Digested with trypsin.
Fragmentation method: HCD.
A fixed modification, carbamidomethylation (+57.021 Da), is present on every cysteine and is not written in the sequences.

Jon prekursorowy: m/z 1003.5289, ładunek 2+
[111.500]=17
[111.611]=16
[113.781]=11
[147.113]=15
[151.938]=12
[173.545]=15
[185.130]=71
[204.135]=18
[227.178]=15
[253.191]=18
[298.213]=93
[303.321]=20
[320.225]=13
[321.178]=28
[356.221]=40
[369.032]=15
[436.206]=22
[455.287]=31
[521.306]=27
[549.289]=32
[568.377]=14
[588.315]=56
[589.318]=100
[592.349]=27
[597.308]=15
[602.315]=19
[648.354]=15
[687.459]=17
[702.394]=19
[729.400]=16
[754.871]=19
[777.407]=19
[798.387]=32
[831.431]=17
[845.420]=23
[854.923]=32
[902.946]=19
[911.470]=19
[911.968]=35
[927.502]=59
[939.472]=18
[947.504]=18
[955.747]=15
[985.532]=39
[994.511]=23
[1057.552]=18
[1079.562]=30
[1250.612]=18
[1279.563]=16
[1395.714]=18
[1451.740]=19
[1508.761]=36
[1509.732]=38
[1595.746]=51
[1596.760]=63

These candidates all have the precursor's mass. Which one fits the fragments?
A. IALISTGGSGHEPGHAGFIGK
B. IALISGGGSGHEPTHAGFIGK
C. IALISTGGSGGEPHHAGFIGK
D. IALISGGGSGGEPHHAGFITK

B; IALISGGGSGHEPTHAGFIGK. Compare the matched b and y ions: 13 for A, 17 for B, 13 for C and 10 for D.

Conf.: almost certain, 99%
Annotation: 147.113 = y1+, 204.135 = y2+, 521.306 = y5+, 592.349 = y6+, 729.400 = y7+, 927.502 = y9+, 597.308 = y11++, 1250.612 = y12+, 754.871 = y16++, 1595.746 = y17+, 798.387 = y17++, 854.923 = y18++, 911.470 = y19++, 185.130 = b2+, 298.213 = b3+, 1079.562 = b12+, 845.420 = b18++, 902.946 = y19-NH3++, 994.511 = prec-H2O++, 911.968 = y19++ M+1, 1596.760 = y17+ M+1